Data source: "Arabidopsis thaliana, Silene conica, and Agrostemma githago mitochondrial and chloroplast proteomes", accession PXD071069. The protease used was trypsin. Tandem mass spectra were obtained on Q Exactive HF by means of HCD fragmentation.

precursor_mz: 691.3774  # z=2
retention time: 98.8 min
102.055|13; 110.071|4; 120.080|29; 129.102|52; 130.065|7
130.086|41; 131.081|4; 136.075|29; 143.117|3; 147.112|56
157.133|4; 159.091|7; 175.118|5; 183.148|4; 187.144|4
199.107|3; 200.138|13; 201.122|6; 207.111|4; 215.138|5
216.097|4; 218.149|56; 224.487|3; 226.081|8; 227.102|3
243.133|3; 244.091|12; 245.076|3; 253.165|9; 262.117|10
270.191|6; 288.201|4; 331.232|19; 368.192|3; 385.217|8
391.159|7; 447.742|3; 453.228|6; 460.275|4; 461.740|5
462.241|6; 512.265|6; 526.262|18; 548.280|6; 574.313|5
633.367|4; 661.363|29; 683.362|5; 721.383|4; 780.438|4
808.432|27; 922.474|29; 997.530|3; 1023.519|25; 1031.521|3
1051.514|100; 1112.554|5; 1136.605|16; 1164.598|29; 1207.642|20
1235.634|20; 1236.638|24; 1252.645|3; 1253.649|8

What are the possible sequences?
IRDYLFNELAK 0.99

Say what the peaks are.
- y(1), 147.11
- y(2), 218.15
- y(3), 331.23
- y(4), 460.28
- y(5), 574.31
- y(6), 721.38
- y(8), 997.53
- y(9), 1112.55
- b(2), 270.19
- b(3), 385.22
- b(4), 548.28
- b(5), 661.36
- b(6), 808.43
- b(7), 922.47
- b(7)++, 461.74
- b(8), 1051.51
- b(8)++, 526.26
- b(9), 1164.60
- b(10), 1235.63
- y(1)-H2O, 129.10
- y(1)-NH3, 130.09
- y(2)-H2O, 200.14
- y(2)-NH3, 201.12
- b(2)-NH3, 253.17
- b(3)-NH3, 368.19
- b(7)-NH3++, 453.23
- a(5), 633.37
- a(6), 780.44
- a(8), 1023.52
- a(9), 1136.61
- a(10), 1207.64
- EL-CO internal, 215.14
- NE-CO internal, 216.10
- NE-H2O internal, 226.08
- EL internal, 243.13
- NE internal, 244.09
- FN internal, 262.12
- FNE internal, 391.16
- E immonium, 102.06
- F immonium, 120.08
- Y immonium, 136.08
- b(10) isotope, 1236.64